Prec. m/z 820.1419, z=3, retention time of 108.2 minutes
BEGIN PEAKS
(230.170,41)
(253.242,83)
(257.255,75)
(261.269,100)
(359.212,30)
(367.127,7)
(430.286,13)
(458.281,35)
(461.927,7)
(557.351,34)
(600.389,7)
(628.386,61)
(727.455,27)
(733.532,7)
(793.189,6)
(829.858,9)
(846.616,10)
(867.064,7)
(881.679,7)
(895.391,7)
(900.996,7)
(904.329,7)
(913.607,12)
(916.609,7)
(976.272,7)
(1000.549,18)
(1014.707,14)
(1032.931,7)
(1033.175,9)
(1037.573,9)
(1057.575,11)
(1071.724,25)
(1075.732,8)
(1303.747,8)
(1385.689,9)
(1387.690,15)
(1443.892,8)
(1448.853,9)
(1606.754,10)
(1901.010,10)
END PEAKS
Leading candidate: [TMT6plex]-EVVAVTGDGTNDGPALK[TMT6plex]K[TMT6plex]
Confidence: confident, 99%
Modifications: a TMT 6/10/11-plex tag on the N-terminus, a TMT 6/10/11-plex tag on K17 and a TMT 6/10/11-plex tag on K18
Formula: C99[13C]12H187N24[15N]3O34
Calculated monoisotopic mass: 2457.4047 Da
Precursor mass error: -0.4 ppm
Explained intensity: 44%
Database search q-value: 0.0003
Protein: Calcium-transporting ATPase (MGAL_10B079547, A0A8B6CYD5)
Taxon: Mytilus galloprovincialis
Observed mass: 2457.404 Da
Order not shown by the fragments: T6-D8, T10-D12, P14-A15
Annotation: 628.386 is b4, 230.170 is tag ion, 458.281 is b2, 557.351 is b3, 359.212 is b1, 727.455 is b5, 1071.724 is y6, 1000.549 is b8, 1387.690 is b12, 1014.707 is y5, 430.286 is a2, 1057.575 is b9, 846.616 is y3, 600.389 is a4, 733.532 is y2

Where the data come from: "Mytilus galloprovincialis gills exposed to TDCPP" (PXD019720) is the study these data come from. The sample is from Mytilus galloprovincialis. Experimental condition: run type: fraction series; material: gills; mixed conditions: control, solvent control (acetone) and TDCPP 10 µg/L at 7 and 28 days; extract: high pH reversed-phase peptide fraction; fraction: fraction 4. Digestion: trypsin. Instrument of acquisition: LTQ Orbitrap Elite.